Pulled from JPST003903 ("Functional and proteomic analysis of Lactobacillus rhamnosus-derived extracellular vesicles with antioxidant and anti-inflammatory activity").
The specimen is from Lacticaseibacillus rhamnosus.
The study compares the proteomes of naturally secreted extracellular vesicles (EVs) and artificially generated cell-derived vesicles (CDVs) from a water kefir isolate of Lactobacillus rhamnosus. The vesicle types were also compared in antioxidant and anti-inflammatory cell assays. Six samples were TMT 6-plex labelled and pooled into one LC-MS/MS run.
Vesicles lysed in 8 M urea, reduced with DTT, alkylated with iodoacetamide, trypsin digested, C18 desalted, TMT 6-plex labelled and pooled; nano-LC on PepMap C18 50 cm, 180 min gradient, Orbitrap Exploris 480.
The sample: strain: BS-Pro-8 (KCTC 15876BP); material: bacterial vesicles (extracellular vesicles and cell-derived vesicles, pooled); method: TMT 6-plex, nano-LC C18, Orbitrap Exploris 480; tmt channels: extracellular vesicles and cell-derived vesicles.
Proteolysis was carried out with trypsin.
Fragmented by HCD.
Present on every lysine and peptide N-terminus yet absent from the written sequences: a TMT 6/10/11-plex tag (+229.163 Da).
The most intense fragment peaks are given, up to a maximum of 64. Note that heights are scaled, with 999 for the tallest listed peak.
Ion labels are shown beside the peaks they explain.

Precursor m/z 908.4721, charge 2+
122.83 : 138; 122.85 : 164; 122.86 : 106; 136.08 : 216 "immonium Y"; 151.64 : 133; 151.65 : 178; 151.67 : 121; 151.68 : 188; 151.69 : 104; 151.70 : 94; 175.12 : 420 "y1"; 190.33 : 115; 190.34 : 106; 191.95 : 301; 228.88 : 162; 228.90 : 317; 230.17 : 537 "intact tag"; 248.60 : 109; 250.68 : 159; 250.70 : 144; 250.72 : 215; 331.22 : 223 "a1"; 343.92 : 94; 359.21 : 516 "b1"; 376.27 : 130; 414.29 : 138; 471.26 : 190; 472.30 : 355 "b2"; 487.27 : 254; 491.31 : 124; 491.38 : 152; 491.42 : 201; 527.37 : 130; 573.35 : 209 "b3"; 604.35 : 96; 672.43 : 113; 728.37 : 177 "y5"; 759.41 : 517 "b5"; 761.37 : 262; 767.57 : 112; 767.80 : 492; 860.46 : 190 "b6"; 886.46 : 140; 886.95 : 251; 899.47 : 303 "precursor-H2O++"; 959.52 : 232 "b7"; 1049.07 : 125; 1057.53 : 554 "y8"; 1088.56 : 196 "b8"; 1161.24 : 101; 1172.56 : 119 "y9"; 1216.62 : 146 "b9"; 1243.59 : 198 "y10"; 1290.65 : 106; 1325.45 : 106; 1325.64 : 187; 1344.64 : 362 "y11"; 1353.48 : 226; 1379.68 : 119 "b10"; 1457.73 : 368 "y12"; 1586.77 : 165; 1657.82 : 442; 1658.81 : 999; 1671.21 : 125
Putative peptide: ELTADTVEQYYVR
Assignment confidence: 99%
Next best: n/a
Precursor mass error: +2.4 ppm; Matched intensity: 42%; Cleavages seen: 11 of 12; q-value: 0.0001; Taxon: Lacticaseibacillus rhamnosus; Order not fixed by the main ion series: Y11-V12